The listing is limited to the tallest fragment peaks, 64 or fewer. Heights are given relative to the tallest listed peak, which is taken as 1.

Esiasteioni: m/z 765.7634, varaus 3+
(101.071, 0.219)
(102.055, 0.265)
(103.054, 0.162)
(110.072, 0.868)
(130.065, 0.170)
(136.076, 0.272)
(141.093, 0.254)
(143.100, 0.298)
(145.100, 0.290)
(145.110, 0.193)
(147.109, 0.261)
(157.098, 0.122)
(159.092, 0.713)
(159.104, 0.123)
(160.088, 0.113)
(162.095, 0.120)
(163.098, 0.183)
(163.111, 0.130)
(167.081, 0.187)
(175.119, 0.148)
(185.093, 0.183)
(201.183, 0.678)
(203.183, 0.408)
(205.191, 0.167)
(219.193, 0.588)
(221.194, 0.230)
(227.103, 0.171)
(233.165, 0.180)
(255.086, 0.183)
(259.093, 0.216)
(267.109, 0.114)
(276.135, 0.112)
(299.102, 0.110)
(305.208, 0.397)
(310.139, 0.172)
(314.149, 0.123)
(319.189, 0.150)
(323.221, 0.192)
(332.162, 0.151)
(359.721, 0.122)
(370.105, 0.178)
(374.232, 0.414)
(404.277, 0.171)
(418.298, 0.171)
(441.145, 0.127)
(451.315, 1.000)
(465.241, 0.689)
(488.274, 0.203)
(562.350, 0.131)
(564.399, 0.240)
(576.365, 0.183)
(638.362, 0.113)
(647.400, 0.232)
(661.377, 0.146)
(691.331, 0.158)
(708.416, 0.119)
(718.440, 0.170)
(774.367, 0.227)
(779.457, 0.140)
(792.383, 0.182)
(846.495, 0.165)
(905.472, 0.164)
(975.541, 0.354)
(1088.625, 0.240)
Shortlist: {"[iTRAQ8plex]-SLAAAQELWELAEQK[iTRAQ8plex]": "99%"}
Modifications: an iTRAQ 8-plex tag on the N-terminus and an iTRAQ 8-plex tag on K15; Theoretical neutral mass: 2294.2732 Da; Error: -2.1 ppm; Intensity explained: 25%; Bond coverage: 9 of 14; Protein match: Biliverdin reductase A (BLVRA, P53004); Protein positions: 103-117; Taxon: Homo sapiens; Termini: one end was not made by the enzyme
Assignments: y1 451.315, imm(W) 159.092, b7 975.541, imm(E) 102.055, b8 1088.625, b4 647.400, imm(Q) 101.071, b3 576.365, b5 718.440, b6 846.495, y4 779.457, y2-NH3 562.350, y3 708.416

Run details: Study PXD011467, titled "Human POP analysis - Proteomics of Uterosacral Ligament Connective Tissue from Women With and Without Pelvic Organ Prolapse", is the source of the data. Sample species: Homo sapiens. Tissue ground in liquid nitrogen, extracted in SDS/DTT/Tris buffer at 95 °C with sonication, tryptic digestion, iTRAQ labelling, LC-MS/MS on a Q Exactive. Sample conditions: material: uterosacral ligament connective tissue. Digestion of the proteins employed trypsin. Acquisition instrument: Q Exactive.